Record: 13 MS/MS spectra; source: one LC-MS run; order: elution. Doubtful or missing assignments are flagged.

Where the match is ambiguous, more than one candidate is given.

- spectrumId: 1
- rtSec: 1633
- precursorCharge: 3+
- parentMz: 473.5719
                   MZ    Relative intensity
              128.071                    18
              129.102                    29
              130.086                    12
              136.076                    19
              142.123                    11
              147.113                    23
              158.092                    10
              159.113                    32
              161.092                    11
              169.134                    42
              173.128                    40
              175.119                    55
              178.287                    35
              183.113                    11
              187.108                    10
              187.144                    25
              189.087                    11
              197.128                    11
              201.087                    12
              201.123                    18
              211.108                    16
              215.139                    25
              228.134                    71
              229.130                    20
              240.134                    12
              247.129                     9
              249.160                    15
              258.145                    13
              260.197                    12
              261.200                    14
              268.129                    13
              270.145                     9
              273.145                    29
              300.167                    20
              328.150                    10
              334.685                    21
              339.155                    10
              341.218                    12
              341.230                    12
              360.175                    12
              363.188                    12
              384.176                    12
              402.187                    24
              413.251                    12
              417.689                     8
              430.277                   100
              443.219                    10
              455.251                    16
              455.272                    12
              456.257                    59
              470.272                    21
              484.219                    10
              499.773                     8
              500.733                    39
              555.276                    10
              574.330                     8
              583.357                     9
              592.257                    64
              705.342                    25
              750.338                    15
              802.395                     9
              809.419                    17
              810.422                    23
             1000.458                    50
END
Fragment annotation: 147.113 [y(1)] | 363.188 [y(3)] | 592.257 [y(6)] | 705.342 [y(7)] | 802.395 [y(8)] | 215.139 [b(2)] | 129.102 [y(1)-H2O] | 130.086 [y(1)-NH3] | 258.145 [y(2)-H2O] | 443.219 [y(9)-H2O²⁺] | 1000.458 [y(10)-H2O] | 500.733 [y(10)-H2O²⁺] | 197.128 [b(2)-H2O] | 187.144 [a(2)] | 228.134 [internal-LGG]
Putative peptide: ITSVDTPLGGDSEK (prob. 90%)
Mods: none | Backbone bonds with an ion: 6 of 13 | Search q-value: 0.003 | Observed mass: 1417.694 Da

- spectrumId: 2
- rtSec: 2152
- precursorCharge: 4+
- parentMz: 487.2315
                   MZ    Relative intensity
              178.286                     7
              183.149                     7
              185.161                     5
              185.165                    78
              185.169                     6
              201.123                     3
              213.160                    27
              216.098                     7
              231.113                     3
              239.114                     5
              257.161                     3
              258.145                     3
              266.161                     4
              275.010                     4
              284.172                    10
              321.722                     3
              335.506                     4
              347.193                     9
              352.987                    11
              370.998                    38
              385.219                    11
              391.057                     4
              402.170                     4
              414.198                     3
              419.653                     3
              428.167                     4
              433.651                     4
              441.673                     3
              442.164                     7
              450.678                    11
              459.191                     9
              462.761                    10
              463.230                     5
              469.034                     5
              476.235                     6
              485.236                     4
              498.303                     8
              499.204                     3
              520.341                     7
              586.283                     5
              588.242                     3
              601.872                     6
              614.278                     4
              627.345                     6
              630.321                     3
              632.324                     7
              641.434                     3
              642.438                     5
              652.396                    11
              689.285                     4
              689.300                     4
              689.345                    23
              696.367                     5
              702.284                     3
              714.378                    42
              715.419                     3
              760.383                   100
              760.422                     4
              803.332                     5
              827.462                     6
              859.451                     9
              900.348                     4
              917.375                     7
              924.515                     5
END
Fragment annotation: nothing assigned
Putative peptide: no peptide assigned
Observed mass: 1944.897 Da

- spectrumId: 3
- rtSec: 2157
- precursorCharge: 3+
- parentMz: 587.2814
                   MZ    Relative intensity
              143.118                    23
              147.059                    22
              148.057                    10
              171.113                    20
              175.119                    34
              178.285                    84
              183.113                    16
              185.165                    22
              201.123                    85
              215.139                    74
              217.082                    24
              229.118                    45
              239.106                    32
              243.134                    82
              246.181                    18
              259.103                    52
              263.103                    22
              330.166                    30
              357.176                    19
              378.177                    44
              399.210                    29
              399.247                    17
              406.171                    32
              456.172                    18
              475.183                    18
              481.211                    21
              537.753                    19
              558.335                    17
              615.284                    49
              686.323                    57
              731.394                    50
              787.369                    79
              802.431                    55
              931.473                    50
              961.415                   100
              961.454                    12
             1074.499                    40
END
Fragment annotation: nothing assigned
Putative peptide: unknown
Observed mass: 1758.822 Da

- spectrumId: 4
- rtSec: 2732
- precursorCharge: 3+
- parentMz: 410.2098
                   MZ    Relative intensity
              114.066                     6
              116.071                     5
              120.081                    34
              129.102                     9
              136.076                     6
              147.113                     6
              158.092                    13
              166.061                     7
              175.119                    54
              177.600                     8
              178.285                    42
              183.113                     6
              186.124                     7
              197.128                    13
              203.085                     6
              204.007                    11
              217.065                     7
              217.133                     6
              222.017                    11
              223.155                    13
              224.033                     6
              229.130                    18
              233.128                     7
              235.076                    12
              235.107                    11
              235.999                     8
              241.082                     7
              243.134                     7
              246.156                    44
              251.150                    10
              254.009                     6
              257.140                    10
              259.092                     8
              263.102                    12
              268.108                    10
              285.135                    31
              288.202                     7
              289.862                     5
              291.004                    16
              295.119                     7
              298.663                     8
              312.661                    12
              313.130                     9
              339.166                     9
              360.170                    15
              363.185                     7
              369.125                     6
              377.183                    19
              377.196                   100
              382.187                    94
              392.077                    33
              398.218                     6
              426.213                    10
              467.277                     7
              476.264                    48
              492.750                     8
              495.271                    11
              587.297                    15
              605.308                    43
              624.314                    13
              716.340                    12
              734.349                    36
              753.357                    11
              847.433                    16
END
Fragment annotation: nothing assigned
Putative peptide: not identified
Observed mass: 1227.608 Da

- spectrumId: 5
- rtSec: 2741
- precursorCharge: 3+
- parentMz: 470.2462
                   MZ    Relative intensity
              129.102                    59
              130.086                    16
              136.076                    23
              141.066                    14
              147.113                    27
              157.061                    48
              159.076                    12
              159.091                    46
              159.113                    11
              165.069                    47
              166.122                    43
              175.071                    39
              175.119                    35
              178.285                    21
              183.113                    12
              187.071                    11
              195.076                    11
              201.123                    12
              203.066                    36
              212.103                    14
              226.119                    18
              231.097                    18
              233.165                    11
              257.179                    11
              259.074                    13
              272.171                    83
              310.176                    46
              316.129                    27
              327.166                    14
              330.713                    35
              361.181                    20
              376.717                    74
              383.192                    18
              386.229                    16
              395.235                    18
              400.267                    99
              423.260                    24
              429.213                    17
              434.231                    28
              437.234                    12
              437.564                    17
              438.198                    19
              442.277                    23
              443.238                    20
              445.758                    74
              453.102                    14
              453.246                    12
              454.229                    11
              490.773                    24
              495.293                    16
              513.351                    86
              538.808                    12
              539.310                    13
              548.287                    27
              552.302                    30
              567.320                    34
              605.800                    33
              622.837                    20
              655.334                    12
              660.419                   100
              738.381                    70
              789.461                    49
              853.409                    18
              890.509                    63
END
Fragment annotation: 175.119 [y(1)] | 272.171 [y(2)] | 400.267 [y(3)] | 513.351 [y(4)] | 257.179 [y(4)²⁺] | 660.419 [y(5)] | 330.713 [y(5)²⁺] | 789.461 [y(6)] | 395.235 [y(6)²⁺] | 890.509 [y(7)] | 445.758 [y(7)²⁺] | 495.293 [y(8)²⁺] | 538.808 [y(9)²⁺] | 567.320 [y(10)²⁺] | 386.229 [y(6)-H2O²⁺] | 622.837 [y(11)-NH3²⁺] | 212.103 [b(2)-CH4SO] | 259.074 [b(2)-NH3] | 539.310 [y(9)²⁺ iso1]
Putative peptide: M[Oxidation]QGSVTEFLKPR (prob. 99%)
Mods: oxidation on M1 | Backbone bonds with an ion: 10 of 11 | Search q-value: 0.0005 | Observed mass: 1407.717 Da

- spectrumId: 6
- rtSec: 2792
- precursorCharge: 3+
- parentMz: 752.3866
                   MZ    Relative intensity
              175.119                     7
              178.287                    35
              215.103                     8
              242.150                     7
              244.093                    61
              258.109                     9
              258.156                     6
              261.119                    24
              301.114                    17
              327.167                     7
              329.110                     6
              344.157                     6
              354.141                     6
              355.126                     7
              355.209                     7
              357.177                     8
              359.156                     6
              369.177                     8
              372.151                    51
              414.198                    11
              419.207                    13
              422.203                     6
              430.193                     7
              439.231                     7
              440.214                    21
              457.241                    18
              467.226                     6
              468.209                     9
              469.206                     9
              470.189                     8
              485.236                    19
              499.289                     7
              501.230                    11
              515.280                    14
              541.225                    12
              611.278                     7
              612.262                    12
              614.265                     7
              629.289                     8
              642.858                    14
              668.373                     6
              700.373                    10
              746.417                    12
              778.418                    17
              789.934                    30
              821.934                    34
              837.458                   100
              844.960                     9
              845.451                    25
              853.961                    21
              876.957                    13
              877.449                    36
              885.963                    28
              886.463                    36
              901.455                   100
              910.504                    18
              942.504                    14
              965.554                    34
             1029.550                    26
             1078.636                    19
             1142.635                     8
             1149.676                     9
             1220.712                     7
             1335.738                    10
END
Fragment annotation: 175.119 [y(1)] | 419.207 [y(3)] | 901.455 [y(8)] | 1029.550 [y(9)] | 515.280 [y(9)²⁺] | 1142.635 [y(10)] | 642.858 [y(12)²⁺] | 700.373 [y(13)²⁺] | 778.418 [y(15)²⁺] | 821.934 [y(16)²⁺] | 885.963 [y(17)²⁺] | 942.504 [y(18)²⁺] | 244.093 [b(3)] | 372.151 [b(4)] | 485.236 [b(5)] | 258.156 [y(2)-CH4SO] | 355.209 [y(3)-CH4SO] | 837.458 [y(8)-CH4SO] | 965.554 [y(9)-CH4SO] | 1078.636 [y(10)-CH4SO] | 1149.676 [y(11)-CH4SO] | 1220.712 [y(12)-CH4SO] | 1335.738 [y(13)-CH4SO] | 668.373 [y(13)-CH4SO²⁺] | 746.417 [y(15)-CH4SO²⁺] | 789.934 [y(16)-CH4SO²⁺] | 853.961 [y(17)-CH4SO²⁺] | 876.957 [y(17)-H2O²⁺] | 877.449 [y(17)-NH3²⁺] | 910.504 [y(18)-CH4SO²⁺] | 354.141 [b(4)-H2O] | 355.126 [b(4)-NH3] | 467.226 [b(5)-H2O] | 468.209 [b(5)-NH3] | 344.157 [a(4)] | 457.241 [a(5)] | 215.103 [internal-VD] | 242.150 [internal-QI] | 258.109 [internal-DAA] | 301.114 [internal-GDQ] | 357.177 [internal-DQI] | 359.156 [internal-SGVD] | 414.198 [internal-GDQI] | 886.463 [y(17)²⁺ iso1]
Putative peptide: AGDQIQSGVDAAIKPGNTLPM[Oxidation]R (prob. 99%)
Mods: oxidation on M21 | Backbone bonds with an ion: 12 of 21 | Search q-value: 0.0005 | Observed mass: 2254.138 Da

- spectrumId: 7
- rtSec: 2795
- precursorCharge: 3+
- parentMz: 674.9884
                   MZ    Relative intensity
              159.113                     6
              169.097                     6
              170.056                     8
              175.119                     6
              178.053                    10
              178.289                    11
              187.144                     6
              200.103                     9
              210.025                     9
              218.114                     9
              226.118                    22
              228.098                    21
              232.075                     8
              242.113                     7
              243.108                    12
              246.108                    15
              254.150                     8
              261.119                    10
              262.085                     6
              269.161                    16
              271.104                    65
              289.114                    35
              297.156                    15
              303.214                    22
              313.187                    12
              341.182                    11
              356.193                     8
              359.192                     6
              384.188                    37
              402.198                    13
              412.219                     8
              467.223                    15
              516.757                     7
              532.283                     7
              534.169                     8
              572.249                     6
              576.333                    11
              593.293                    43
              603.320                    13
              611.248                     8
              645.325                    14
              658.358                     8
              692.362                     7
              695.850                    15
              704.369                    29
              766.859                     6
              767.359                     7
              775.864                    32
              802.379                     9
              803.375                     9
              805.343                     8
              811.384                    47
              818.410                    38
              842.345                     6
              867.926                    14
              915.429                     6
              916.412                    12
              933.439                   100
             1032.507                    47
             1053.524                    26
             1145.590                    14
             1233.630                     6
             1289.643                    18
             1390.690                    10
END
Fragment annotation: nothing assigned
Putative peptide: not identified
Observed mass: 2021.943 Da

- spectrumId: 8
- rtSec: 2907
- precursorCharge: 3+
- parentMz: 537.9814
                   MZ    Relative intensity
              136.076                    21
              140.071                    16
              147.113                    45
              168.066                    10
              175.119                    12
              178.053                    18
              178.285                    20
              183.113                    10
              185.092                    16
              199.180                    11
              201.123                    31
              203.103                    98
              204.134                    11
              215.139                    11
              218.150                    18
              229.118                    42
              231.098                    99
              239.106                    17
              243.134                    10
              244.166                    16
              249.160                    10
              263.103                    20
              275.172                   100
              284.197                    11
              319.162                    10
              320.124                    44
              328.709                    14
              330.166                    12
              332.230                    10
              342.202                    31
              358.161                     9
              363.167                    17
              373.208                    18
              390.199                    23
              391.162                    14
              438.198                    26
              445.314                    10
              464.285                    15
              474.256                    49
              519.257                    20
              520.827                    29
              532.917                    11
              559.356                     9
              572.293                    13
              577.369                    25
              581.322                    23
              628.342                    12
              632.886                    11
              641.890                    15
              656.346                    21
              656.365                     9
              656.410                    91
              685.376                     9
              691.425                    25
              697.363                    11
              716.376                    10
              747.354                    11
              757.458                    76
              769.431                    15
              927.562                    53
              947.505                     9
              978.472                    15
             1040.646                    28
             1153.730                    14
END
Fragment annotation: 147.113 [y(1)] | 332.230 [y(3)] | 445.314 [y(4)] | 559.356 [y(5)] | 656.410 [y(6)] | 328.709 [y(6)²⁺] | 757.458 [y(7)] | 927.562 [y(8)] | 464.285 [y(8)²⁺] | 1040.646 [y(9)] | 520.827 [y(9)²⁺] | 1153.730 [y(10)] | 577.369 [y(10)²⁺] | 641.890 [y(11)²⁺] | 691.425 [y(12)²⁺] | 231.098 [b(2)] | 330.166 [b(3)] | 572.293 [b(5)] | 685.376 [b(6)] | 632.886 [y(11)-H2O²⁺] | 203.103 [a(2)] | 201.123 [internal-EV-CO] | 215.139 [internal-EL-CO] | 229.118 [internal-EV] | 243.134 [internal-EL] | 284.197 [internal-LK[Acetyl]] | 342.202 [internal-VEL] | 358.161 [internal-EVE]
Putative peptide: TEVELLK[Acetyl]TPNLGKK (prob. 99%)
Mods: acetylation on K7 | Backbone bonds with an ion: 11 of 13 | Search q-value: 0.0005 | Observed mass: 1610.922 Da

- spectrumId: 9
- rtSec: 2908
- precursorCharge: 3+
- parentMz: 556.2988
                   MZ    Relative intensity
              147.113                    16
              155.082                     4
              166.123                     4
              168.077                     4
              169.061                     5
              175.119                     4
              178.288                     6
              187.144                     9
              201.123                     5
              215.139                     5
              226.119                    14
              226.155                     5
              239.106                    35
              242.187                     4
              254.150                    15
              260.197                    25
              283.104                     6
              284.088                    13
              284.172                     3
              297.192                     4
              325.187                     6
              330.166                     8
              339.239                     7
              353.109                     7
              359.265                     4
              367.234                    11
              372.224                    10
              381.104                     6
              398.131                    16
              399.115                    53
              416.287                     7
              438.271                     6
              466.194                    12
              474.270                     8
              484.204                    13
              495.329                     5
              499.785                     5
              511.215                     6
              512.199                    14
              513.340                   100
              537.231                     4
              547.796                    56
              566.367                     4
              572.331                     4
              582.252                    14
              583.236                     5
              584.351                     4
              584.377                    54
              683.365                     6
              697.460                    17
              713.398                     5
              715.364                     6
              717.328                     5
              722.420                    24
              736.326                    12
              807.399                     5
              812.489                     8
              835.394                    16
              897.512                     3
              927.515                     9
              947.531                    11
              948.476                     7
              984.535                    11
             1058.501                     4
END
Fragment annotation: 147.113 [y(1)] | 284.172 [y(2)] | 722.420 [y(6)] | 947.531 [y(8)] | 474.270 [y(8)²⁺]
Putative peptide: AGVTLDYPQPIVEHK (prob. 90%)
Mods: none | Backbone bonds with an ion: 4 of 14 | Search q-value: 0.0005 | Observed mass: 1665.875 Da

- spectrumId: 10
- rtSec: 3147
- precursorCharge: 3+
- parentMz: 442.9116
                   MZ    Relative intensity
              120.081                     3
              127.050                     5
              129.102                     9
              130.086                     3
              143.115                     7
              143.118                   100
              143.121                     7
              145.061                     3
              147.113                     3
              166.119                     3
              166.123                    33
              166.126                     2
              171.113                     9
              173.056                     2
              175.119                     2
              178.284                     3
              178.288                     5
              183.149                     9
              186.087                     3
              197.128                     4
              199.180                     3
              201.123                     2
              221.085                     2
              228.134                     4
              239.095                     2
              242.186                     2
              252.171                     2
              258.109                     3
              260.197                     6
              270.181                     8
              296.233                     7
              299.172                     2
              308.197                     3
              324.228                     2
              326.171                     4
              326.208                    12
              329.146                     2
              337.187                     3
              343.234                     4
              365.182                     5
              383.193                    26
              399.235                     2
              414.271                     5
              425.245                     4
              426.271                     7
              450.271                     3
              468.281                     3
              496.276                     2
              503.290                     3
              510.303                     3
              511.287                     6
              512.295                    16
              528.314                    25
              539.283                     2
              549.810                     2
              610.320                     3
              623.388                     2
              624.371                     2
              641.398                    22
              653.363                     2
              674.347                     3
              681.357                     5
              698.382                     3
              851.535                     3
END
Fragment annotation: nothing assigned
Putative peptide: unassigned
Observed mass: 1325.713 Da

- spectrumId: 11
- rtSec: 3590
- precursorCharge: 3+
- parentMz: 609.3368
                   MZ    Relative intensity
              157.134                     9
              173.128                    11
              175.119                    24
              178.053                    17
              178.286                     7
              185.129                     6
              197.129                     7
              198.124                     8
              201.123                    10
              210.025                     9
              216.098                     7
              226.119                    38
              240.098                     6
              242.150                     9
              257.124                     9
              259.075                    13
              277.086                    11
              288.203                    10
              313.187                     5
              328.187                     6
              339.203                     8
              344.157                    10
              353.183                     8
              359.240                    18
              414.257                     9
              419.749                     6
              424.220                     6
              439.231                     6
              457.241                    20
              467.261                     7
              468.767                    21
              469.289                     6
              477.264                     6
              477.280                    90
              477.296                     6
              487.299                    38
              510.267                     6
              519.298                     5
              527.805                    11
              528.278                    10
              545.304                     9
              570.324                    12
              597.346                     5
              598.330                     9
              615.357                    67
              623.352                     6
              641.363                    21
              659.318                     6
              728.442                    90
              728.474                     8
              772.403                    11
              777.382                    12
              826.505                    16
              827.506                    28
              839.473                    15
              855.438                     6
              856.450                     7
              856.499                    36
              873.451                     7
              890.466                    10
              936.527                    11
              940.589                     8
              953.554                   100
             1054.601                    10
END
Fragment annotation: 175.119 [y(1)] | 288.203 [y(2)] | 359.240 [y(3)] | 487.299 [y(4)] | 615.357 [y(5)] | 728.442 [y(6)] | 856.499 [y(7)] | 953.554 [y(8)] | 477.280 [y(8)²⁺] | 1054.601 [y(9)] | 527.805 [y(9)²⁺] | 201.123 [b(2)] | 457.241 [b(4)] | 570.324 [b(5)] | 641.363 [b(6)] | 772.403 [b(7)] | 873.451 [b(8)] | 469.289 [y(4)-H2O] | 598.330 [y(5)-NH3] | 839.473 [y(7)-NH3] | 936.527 [y(8)-NH3] | 468.767 [y(8)-NH3²⁺] | 439.231 [b(4)-H2O] | 623.352 [b(6)-H2O] | 855.438 [b(8)-H2O] | 173.128 [a(2)] | 157.134 [internal-LA-CO] | 185.129 [internal-LA] | 198.124 [internal-PQ-CO] | 216.098 [internal-SQ] | 226.119 [internal-PQ] | 242.150 [internal-QL] | 257.124 [internal-QQ] | 313.187 [internal-QLA] | 339.203 [internal-PQL] | 344.157 [internal-SQQ] | 467.261 [internal-PQLQ]
Putative peptide: LSQQLAMTPQLQQAIR (prob. 99%)
Mods: none | Backbone bonds with an ion: 13 of 15 | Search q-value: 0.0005 | Observed mass: 1824.989 Da

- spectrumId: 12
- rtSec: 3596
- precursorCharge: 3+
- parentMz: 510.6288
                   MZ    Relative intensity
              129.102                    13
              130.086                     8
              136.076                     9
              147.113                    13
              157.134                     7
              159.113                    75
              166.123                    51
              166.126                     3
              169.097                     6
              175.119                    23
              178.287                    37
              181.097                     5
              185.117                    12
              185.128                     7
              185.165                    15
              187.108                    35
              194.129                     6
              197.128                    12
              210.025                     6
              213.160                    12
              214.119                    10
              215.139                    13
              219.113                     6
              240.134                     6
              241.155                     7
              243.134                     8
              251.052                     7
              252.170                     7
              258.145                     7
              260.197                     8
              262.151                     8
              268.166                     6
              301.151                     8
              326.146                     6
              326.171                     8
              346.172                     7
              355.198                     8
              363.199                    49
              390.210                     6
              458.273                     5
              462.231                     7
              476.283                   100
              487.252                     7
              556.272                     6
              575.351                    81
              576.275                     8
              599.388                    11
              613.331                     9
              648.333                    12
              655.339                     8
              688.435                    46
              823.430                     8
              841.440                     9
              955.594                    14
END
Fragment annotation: nothing assigned
Putative peptide: unidentified
Observed mass: 1528.865 Da

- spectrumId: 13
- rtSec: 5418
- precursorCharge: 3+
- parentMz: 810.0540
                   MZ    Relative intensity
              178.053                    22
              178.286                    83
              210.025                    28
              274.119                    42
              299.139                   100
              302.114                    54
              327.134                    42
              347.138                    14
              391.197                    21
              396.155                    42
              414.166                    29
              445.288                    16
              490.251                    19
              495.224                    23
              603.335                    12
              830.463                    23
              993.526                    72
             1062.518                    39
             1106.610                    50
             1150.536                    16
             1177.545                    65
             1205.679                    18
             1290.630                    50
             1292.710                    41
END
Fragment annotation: nothing assigned
Putative peptide: not identified
Observed mass: 2427.140 Da

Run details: Sample species: Escherichia coli. The study develops and validates false-discovery-rate estimation for protein-protein interactions identified by crosslinking mass spectrometry in E. coli. In this dataset, complexes affinity-purified from E. coli K12 strains with endogenously SPA-tagged RpoB, NusG or YacL were crosslinked with the photoactivatable crosslinker sulfo-SDA. Crosslinked peptides were separated by size exclusion and acquired per fraction in duplicate injections to map the binding site of YacL on RNA polymerase. Sample conditions: run type: fraction series; strain: K12; material: affinity pull-down eluate from cell lysate; genotype: SPA-tagged rpoB; treatment: anti-FLAG pull-down, bait RpoB; extract: sulfo-SDA crosslinked tryptic peptides, peptide size exclusion fraction; fraction: SEC fraction 10. Protease used: trypsin. The data come from Orbitrap Fusion Lumos.